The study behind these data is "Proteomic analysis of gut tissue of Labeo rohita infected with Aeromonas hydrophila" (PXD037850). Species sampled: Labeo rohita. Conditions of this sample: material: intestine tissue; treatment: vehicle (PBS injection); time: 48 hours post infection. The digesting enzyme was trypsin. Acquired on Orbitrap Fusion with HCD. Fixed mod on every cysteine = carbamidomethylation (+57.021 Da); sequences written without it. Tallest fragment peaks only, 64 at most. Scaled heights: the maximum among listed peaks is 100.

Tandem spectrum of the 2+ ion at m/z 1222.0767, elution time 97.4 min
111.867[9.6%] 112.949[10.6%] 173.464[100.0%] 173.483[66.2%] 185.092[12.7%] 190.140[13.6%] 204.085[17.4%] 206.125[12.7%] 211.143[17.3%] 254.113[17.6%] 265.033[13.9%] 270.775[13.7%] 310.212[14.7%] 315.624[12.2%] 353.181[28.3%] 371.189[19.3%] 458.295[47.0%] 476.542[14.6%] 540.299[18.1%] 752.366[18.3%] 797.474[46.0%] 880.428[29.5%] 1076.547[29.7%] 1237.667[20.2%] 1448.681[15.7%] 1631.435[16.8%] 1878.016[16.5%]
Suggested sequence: (ac)-AASVEDEFEDAPDVEPLEPTLK
Certainty: about even
Other candidates: none found
Observed mass: 2442.139 Da
Ion assignments: y4 458.30, y7 797.47, y11 1237.67, b2 185.09, b4 371.19, b3-H2O 254.11, b4-H2O 353.18